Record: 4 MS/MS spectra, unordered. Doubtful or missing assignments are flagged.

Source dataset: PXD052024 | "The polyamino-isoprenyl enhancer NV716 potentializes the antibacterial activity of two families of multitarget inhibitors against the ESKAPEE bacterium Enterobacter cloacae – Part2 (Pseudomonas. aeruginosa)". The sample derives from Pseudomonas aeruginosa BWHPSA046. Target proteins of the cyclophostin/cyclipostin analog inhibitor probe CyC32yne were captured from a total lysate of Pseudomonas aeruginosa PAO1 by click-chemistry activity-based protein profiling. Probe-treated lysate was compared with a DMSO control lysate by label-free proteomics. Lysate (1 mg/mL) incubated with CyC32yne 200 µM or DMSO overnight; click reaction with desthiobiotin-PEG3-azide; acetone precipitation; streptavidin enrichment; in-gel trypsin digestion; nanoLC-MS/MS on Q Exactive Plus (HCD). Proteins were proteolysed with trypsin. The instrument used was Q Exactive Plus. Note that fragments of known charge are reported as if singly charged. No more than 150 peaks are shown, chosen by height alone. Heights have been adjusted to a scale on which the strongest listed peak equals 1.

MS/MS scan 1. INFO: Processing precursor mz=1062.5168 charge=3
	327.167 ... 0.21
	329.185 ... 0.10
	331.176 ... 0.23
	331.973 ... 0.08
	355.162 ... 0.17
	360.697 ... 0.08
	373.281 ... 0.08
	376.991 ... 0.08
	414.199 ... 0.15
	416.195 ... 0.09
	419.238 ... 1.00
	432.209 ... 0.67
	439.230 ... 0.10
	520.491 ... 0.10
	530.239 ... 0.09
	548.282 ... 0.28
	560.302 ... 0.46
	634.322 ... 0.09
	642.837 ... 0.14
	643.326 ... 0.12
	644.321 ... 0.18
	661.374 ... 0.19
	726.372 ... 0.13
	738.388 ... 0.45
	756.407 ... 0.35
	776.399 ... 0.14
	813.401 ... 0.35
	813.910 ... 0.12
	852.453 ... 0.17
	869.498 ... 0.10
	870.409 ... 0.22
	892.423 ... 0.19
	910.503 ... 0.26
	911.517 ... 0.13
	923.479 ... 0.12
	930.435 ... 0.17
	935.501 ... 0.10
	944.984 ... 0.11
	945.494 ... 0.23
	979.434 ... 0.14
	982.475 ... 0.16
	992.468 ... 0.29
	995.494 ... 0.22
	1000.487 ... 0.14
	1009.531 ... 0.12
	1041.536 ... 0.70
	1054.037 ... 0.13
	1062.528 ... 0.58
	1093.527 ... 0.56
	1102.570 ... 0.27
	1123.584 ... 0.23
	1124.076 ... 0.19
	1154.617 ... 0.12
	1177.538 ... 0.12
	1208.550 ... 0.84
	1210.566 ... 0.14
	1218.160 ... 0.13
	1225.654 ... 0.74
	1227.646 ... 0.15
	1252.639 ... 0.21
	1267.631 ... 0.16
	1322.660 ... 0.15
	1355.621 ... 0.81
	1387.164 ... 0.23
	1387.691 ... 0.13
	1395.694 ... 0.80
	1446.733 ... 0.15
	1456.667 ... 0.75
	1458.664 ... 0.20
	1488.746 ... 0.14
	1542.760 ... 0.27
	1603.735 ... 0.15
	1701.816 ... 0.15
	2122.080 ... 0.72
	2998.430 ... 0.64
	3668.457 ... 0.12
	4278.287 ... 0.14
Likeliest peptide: LAPEELTRPFAPEQFTFDTTDDLEPFR as its M+3 isotope
Chance of being right: 0.90
Alternative assignments: LAPEELTRPFAPEQ[Deamidated]FTFDTTDDLEPFR as its M+2 isotope, probability 0.10
A deamidated peptide is hard to tell from a heavier isotope of the unmodified one.
Molecular formula: C145H212N34O47 | Taxon: Pseudomonas aeruginosa
Matched peaks under the best match:
419.24,y3+
548.28,y4+
661.37,y5+
776.40,y6+
992.47,y8+
1093.53,y9+
1208.55,y10+
1355.62,y11+
1456.67,y12+
1603.74,y13+
979.43,y16++
2998.43,y25+
910.50,b8+
1154.62,b10+
1225.65,b11+
726.37,b13++
355.16,PEQ internal

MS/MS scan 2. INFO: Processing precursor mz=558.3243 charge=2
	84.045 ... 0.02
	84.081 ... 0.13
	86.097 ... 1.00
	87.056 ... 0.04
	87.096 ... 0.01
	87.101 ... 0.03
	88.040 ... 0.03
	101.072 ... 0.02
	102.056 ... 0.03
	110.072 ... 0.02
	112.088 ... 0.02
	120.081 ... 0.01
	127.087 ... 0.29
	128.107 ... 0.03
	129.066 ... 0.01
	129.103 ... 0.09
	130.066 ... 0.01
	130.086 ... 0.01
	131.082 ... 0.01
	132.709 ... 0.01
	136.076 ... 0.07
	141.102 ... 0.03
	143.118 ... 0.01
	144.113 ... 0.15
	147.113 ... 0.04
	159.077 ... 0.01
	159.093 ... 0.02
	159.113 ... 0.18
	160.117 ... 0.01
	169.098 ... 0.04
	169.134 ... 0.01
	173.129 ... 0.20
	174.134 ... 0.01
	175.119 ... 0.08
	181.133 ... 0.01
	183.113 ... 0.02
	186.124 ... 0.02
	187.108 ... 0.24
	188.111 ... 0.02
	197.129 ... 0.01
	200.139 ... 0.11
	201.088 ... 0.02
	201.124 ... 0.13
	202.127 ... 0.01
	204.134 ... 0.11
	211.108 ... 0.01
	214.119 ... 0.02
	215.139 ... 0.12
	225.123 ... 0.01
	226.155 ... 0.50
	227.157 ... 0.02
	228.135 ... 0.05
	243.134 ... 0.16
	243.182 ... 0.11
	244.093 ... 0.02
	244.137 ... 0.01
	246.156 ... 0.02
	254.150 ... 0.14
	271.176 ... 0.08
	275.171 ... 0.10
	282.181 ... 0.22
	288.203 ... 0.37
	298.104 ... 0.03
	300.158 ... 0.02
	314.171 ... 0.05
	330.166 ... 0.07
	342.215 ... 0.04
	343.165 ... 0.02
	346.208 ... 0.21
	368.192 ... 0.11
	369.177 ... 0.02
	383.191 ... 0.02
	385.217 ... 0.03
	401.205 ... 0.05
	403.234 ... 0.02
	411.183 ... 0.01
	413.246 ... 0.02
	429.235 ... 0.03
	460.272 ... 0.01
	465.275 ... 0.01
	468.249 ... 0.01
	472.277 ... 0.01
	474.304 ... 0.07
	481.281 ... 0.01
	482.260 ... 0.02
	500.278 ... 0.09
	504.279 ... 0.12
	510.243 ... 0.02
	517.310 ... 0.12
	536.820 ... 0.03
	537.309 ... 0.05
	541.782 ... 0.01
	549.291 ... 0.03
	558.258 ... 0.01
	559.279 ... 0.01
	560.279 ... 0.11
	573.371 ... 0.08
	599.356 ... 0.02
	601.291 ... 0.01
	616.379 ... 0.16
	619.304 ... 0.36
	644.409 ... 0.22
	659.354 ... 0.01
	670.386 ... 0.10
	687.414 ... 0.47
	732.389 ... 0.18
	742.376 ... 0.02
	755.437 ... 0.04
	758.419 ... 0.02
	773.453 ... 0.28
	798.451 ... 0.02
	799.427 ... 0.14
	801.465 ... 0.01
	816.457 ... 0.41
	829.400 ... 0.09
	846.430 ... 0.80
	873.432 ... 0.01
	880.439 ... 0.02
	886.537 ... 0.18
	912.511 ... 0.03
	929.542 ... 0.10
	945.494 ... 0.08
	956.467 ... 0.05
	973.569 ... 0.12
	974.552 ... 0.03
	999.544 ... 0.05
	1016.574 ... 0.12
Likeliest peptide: VSIEAVK[Carbamyl]AAGK
Chance of being right: 0.90
Molecular formula: C48H86N14O16 | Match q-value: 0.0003
Matched peaks:
147.11,y1+
204.13,y2+
275.17,y3+
346.21,y4+
517.31,y5+
616.38,y6+
687.41,y7+
816.46,y8+
929.54,y9+
465.28,y9++
1016.57,y10+
187.11,b2+
429.24,b4+
912.51,b9+
129.10,y1-H2O+
130.09,y1-NH3+
186.12,y2-H2O+
599.36,y6-NH3+
670.39,y7-NH3+
798.45,y8-H2O+
799.43,y8-NH3+
999.54,y10-NH3+
169.10,b2-H2O+
282.18,b3-H2O+
482.26,b5-H2O+
159.11,a2+
300.16,EAV internal
314.17,IEA internal
330.17,SIE internal
342.22,AVK[Carbamyl] internal
401.21,SIEA internal
84.05,Imm-E-H2O
84.08,Imm-K-NH3
86.10,Imm-L/I
102.06,Imm-E
87.10,Imm-L/I iso1
160.12,a2+ iso1
188.11,b2+ iso1

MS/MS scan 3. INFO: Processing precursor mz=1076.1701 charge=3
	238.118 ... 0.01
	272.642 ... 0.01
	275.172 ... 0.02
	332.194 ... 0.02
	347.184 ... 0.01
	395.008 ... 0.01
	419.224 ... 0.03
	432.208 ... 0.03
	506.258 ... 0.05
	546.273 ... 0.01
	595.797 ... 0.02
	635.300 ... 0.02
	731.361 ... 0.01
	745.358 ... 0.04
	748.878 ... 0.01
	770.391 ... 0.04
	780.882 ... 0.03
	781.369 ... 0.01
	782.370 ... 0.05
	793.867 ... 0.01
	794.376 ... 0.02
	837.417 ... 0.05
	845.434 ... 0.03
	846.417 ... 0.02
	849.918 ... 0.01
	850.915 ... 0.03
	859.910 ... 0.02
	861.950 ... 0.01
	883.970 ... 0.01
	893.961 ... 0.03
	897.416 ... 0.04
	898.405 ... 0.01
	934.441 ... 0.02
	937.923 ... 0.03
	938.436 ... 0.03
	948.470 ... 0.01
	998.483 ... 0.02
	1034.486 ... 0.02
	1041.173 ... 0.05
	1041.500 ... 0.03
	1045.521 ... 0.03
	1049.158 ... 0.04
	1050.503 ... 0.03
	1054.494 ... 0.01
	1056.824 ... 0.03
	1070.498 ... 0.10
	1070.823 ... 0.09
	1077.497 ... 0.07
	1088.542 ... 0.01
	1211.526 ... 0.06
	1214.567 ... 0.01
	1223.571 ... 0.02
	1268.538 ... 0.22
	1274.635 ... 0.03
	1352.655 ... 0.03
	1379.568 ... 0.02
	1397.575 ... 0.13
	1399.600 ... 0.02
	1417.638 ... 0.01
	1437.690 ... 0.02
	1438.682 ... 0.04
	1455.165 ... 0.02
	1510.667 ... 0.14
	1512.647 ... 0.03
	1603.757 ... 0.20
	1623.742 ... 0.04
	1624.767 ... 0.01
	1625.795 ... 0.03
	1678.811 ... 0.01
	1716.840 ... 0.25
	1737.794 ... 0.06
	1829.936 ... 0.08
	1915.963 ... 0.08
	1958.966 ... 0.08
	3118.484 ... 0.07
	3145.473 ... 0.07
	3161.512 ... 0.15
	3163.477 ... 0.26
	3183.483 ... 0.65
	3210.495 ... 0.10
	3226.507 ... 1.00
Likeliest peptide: M[Oxidation]RLEK[Carbamyl]EIETYHNLLEGGQEDFESSGAGK
Chance of being right: 0.90
Molecular formula: C136H212N38O51S | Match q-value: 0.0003 | Taxon: Homo sapiens
Matched peaks:
275.17,y3+
332.19,y4+
419.22,y5+
506.26,y6+
635.30,y7+
782.37,y8+
1211.53,y12+
1268.54,y13+
1397.58,y14+
1510.67,y15+
1623.74,y16+
1737.79,y17+
937.92,y18++
546.27,b4+
846.42,b6+
1088.54,b8+
1352.66,b10+
745.36,b11++
1603.76,b12+
1716.84,b13+
1829.94,b14+
1958.97,b15+
1379.57,y14-H2O+
793.87,b12-NH3++
849.92,b13-H2O++
1214.57,b20-NH3++
1070.50,parent-NH3+++
3226.51,parent+
1070.82,parent-NH3+++ iso1

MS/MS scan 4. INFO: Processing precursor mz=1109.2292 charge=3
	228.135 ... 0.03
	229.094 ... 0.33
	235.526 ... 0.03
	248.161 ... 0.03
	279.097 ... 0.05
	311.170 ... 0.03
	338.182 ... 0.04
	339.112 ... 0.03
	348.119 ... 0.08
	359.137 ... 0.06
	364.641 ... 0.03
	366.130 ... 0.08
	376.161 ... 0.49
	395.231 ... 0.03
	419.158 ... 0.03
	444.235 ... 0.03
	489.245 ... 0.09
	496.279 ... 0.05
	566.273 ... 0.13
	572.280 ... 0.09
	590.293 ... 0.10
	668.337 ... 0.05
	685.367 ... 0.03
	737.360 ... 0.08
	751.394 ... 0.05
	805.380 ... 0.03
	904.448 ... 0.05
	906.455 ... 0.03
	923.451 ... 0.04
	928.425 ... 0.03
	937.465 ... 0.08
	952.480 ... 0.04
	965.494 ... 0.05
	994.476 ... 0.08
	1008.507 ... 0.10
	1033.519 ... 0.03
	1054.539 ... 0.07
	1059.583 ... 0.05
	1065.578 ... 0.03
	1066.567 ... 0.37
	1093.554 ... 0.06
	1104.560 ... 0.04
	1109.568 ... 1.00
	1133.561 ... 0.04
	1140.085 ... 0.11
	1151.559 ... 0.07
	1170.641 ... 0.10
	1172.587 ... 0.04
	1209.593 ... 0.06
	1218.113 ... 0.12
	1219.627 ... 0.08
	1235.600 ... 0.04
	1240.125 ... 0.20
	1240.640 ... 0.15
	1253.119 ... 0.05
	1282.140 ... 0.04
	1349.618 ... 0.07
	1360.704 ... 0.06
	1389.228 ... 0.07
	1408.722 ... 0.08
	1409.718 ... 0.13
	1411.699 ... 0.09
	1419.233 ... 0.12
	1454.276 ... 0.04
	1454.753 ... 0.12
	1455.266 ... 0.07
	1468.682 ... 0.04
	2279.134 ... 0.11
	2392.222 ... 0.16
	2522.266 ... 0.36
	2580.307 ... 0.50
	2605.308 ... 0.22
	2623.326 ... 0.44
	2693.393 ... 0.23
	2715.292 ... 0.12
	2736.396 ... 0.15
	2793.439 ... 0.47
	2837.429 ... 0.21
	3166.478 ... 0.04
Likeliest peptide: not identified